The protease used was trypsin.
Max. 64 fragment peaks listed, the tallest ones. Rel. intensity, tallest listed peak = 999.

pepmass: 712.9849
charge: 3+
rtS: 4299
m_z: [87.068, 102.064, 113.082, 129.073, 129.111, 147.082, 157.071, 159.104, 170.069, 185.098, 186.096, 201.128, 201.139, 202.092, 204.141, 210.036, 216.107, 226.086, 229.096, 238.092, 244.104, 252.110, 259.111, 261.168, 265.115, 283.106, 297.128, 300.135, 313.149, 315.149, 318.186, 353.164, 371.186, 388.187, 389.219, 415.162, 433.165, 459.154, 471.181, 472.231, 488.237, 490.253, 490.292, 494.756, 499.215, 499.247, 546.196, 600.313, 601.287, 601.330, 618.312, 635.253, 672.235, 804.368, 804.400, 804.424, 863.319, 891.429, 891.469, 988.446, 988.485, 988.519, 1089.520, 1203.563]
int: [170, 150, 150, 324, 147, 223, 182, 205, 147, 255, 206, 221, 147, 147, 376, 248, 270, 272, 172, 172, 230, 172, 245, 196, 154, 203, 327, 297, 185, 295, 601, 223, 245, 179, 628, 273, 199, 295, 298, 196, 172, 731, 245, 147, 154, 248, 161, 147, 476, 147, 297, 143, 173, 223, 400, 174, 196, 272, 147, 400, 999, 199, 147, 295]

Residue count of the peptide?
The peptide is 22 residues long.

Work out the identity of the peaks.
[(389.219, "y5+"), (490.253, "y6+"), (618.312, "y7+"), (804.400, "y8+"), (891.429, "y9+"), (988.485, "y10+"), (1089.520, "y11+"), (1203.563, "y12+"), (433.165, "b5+"), (635.253, "b7+"), (863.319, "b9+"), (600.313, "y7-H2O+"), (601.287, "y7-NH3+"), (415.162, "b5-H2O+"), (546.196, "b6-H2O+"), (313.149, "int. NTP")]

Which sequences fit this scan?
SSSNGMANNANTPSWQTAGGGK [99%]

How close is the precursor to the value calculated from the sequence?
Calc. m/z 712.9836, error +1.8 ppm.

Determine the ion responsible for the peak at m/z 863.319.
The annotation at m/z 863.319 is b9+, which stands for the first 9 residues (SSSNGMANN), charge 1+.

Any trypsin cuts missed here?
Missed sites: 0.

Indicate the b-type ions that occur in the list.
b5, b7 and b9.